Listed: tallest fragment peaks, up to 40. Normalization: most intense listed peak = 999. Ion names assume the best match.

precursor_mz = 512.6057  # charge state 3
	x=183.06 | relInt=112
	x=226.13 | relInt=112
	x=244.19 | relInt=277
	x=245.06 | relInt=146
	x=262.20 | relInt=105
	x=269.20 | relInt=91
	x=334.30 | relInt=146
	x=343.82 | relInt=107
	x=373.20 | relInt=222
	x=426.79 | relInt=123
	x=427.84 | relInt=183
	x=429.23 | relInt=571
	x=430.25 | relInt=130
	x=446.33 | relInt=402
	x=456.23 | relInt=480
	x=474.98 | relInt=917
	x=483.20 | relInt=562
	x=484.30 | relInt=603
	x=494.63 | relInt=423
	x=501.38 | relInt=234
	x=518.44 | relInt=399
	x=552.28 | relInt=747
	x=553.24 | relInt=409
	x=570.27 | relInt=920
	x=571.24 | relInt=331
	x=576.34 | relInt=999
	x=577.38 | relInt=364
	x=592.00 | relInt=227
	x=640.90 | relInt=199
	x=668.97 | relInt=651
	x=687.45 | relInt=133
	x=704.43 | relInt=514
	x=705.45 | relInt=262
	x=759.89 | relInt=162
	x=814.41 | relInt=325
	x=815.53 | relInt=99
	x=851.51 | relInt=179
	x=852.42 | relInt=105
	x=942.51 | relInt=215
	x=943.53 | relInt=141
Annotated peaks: 244.19 = y2; 429.23 = y4; 576.34 = y5; 704.43 = y6; 851.51 = y7; 474.98 = y8²⁺; 518.44 = y9²⁺; 592.00 = y10²⁺; 668.97 = y12²⁺; 446.33 = y12³⁺; 501.38 = b5; 226.13 = y2-H2O; 183.06 = b2-NH3; 570.27 = b6-H2O; 334.30 = b7-H2O²⁺; 942.51 = b9-H2O; 430.25 = y4 isotope; 571.24 = b6-H2O isotope; 577.38 = y5 isotope; 705.45 = y6 isotope; 852.42 = y7 isotope; 943.53 = b9-H2O isotope
Candidate sequences:
1) QAGPFSPFQFGKPK (0.99)
Elemental formula: C74H106N18O18
Mass error: +1.3 ppm
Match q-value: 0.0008
Precursor neutral mass: 1534.795 Da
Order not shown by the fragments: Q1-A2, G3-P4, G11-K12, P13-K14

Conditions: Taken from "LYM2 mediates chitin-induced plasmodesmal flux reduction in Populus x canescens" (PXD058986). The sample derives from Populus tremula x Populus alba. Sample details: strain: INRA 717-1B4; material: leaf; extract: chitin bead affinity pull-down, SDS-PAGE gel slice in-gel tryptic digest. For digestion, trypsin was used. The mass spectrometer was LTQ Orbitrap Velos. MS2 resolution: low (0.5 m/z tolerance).